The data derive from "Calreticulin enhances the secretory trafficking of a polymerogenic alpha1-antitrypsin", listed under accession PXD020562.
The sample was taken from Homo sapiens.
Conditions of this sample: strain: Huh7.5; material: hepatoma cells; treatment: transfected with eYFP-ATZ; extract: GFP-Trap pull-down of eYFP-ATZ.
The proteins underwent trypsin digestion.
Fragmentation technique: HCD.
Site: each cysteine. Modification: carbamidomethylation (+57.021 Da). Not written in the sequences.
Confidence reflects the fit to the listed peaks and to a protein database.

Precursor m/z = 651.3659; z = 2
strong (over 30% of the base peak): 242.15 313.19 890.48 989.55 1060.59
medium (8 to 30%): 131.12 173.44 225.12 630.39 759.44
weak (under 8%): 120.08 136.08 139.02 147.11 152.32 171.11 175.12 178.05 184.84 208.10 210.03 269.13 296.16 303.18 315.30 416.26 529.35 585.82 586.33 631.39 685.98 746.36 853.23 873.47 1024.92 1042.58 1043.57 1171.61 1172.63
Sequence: LQAVMETLLQR (0.99)
Mods: none; Molecular formula: C56H100N16O17S; Precursor error: -0.0 ppm; Matched intensity: 81%; Protein: AT-rich interactive domain-containing protein 3A (ARID3A, Q99856); Residues: 3-13; Measured neutral mass: 1300.717 Da
Ion assignments: 175.12 = y1, 303.18 = y2, 416.26 = y3, 529.35 = y4, 630.39 = y5, 759.44 = y6, 890.48 = y7, 989.55 = y8, 1060.59 = y9, 242.15 = b2, 313.19 = b3, 1042.58 = y9-H2O, 1171.61 = y10-NH3, 585.82 = y10-H2O++, 225.12 = b2-NH3, 296.16 = b3-NH3, 171.11 = int. AV, 1172.63 = y10-NH3 isotope